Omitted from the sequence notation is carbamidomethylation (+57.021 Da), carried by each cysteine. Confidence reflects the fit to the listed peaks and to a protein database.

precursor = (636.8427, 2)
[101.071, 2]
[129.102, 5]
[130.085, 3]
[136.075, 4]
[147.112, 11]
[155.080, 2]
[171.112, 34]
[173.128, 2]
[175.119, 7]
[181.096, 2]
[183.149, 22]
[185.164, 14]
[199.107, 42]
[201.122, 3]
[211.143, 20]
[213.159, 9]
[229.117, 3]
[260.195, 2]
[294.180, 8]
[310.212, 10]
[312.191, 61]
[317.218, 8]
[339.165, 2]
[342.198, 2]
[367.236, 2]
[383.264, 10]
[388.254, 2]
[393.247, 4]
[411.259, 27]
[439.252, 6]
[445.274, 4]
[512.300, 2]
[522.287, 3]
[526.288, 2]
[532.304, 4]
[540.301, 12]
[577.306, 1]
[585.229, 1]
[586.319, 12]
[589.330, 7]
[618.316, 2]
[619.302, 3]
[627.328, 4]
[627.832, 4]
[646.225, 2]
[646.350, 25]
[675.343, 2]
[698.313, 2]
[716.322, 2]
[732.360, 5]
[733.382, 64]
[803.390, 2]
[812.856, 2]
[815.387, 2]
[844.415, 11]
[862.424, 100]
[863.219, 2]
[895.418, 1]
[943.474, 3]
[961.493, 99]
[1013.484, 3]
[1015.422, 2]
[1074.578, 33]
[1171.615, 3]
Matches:
- TPIVESGGSGAGLK (0.99)
Modified residues: none
Molecular formula: C54H93N15O20
Calculated mass: 1271.6721 Da
Precursor mass error: -1.0 ppm
Bonds covered: 13 of 13
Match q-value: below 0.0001
Protein match: Solute-binding component of ABC transporter (RL0542, Q1MLW7)
Protein positions: 55-68
Organism: Rhizobium johnstonii
Stretches of unproven order: none
Matched peaks:
m/z 129.10: y1-H2O+
m/z 130.09: y1-NH3+
m/z 147.11: y1+
m/z 171.11: a2+
m/z 181.10: b2-H2O+
m/z 183.15: internal-PI-CO
m/z 185.16: internal-IV-CO
m/z 199.11: b2+
m/z 201.12: internal-VE-CO
m/z 211.14: internal-PI
m/z 213.16: internal-IV
m/z 229.12: internal-VE
m/z 260.20: y2+
m/z 294.18: b3-H2O+
m/z 310.21: internal-PIV
m/z 312.19: b3+
m/z 317.22: y3+
m/z 383.26: a4+
m/z 388.25: y4+
m/z 393.25: b4-H2O+
m/z 411.26: b4+
m/z 439.25: internal-PIVE
m/z 445.27: y5+
m/z 522.29: b5-H2O+
m/z 526.29: internal-PIVES
m/z 532.30: y6+
m/z 540.30: b5+
m/z 577.31: y13-H2O++
m/z 586.32: y13++
m/z 589.33: y7+
m/z 627.33: b6+
m/z 627.83: precursor-H2O++
m/z 646.35: y8+
m/z 733.38: y9+
m/z 844.42: y10-H2O+
m/z 862.42: y10+
m/z 943.47: y11-H2O+
m/z 961.49: y11+
m/z 1013.48: b12+
m/z 1074.58: y12+

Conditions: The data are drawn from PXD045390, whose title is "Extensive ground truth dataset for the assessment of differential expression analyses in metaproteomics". Protein digestion was performed with trypsin. Precursors were fragmented using HCD; instrument: Orbitrap Exploris 480.